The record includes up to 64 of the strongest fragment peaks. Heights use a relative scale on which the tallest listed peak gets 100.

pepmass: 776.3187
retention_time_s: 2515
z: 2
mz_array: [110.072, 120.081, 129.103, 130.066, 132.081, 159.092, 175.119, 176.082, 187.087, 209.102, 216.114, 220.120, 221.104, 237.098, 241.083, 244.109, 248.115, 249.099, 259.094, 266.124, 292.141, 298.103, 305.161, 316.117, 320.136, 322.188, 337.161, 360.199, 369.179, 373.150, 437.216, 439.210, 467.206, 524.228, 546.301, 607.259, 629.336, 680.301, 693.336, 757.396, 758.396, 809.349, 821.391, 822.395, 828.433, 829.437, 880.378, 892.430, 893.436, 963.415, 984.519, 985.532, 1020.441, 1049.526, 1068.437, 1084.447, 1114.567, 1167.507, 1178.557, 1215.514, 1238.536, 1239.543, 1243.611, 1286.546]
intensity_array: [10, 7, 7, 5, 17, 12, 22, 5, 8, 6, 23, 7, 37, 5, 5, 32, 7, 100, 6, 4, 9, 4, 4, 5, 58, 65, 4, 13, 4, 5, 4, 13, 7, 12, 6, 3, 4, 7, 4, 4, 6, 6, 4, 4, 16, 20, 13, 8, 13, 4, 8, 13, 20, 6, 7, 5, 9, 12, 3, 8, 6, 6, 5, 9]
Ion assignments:
110.07	imm(H)
120.08	imm(F)
175.12	y1
209.10	int. HA
248.12	b2-H2O
249.10	b2-NH3
266.12	b2
305.16	y2-NH3
320.14	b3-NH3
322.19	y2
337.16	b3
437.22	y3
467.21	b4-NH3
524.23	b5-NH3
680.30	y5
809.35	y6
880.38	y7
1068.44	y9
1215.51	y10
1286.55	y11
ID: QHAFGMAENEDFR
Chance of being right: 90%
Alternative assignments: none
Calculated monoisotopic mass: 1550.6572 Da; Mass error: -22.1 ppm; Bond coverage: 9 of 12; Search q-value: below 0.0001; From protein: Synapsin II (SYN2, A0ABI7WQI1); Measured neutral mass: 1550.623 Da; Residues the ladder does not order: Q1-H2, G5-M6, N9-E10
Likely co-fragmented peptide: GWEEGVAQM(ox)SVGQR, charge 2, m/z 775.36; its peaks: b2 244.11, y3 360.20, b3 373.15, y5 546.30, y6 693.34, y7 821.39, y8 892.43

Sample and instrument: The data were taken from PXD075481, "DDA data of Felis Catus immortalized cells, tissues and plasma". organism=Felis catus. Sample details: material: brain tissue; health: healthy. For digestion, trypsin was used. Which instrument and fragmentation? Q Exactive HF and HCD.